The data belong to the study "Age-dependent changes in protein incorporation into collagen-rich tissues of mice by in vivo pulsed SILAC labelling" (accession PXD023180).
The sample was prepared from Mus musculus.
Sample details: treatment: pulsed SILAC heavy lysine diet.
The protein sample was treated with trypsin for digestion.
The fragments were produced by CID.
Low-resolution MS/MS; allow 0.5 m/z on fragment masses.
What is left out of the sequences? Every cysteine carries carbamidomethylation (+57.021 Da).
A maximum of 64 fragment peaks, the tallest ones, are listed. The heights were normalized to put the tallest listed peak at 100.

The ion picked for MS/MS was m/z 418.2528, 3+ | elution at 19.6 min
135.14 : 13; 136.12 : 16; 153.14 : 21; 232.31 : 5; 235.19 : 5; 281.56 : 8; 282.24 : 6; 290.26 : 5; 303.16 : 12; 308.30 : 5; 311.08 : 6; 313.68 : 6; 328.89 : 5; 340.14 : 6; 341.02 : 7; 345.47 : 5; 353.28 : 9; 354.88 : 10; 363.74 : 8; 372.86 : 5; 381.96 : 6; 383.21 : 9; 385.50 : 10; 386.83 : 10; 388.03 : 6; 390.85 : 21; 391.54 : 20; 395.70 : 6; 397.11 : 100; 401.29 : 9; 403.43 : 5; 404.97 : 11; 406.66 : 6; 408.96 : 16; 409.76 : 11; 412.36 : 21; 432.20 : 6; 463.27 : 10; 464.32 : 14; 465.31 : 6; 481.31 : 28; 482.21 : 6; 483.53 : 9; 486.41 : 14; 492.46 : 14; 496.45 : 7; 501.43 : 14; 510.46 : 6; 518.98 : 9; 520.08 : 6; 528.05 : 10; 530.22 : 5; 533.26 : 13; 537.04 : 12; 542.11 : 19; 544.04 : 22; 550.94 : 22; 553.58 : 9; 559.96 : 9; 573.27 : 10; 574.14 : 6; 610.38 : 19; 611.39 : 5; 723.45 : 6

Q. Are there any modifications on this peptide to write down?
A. Reportable modification: yes; oxidation on M1, a heavy SILAC label on K2, a heavy SILAC label on K3 and a heavy SILAC label on K10.

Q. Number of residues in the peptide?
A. Peptide length = 10 residues.

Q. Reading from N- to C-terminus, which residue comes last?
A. Lysine, symbol K.

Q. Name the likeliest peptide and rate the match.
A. M[+15.9949]K[+6.0201]K[+6.0201]NLEQTVK[+6.0201]
Conf.: very high

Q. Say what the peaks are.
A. 153.14 (y1), 353.28 (y3), 481.31 (y4), 610.38 (y5), 723.45 (y6), 486.41 (y8^2), 553.58 (y9^2), 282.24 (b2), 530.22 (b4), 386.83 (b6^2), 501.43 (b8^2), 550.94 (b9^2), 135.14 (y1-H2O), 136.12 (y1-NH3), 235.19 (y2-NH3), 463.27 (y4-H2O), 464.32 (y4-NH3), 492.46 (b8-H2O^2), 412.36 (p-H2O^3), 465.31 (y4-NH3+i), 482.21 (y4+i), 611.39 (y5+i)

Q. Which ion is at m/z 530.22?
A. The signal at m/z 530.22 corresponds to b4, namely the first 4 residues (MKKN), charge 1+.

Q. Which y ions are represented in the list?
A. y1, y3, y4, y5, y6, y8 and y9.

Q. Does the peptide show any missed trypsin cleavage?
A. There are none.

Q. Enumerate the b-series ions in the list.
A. b2, b4, b6, b8 and b9.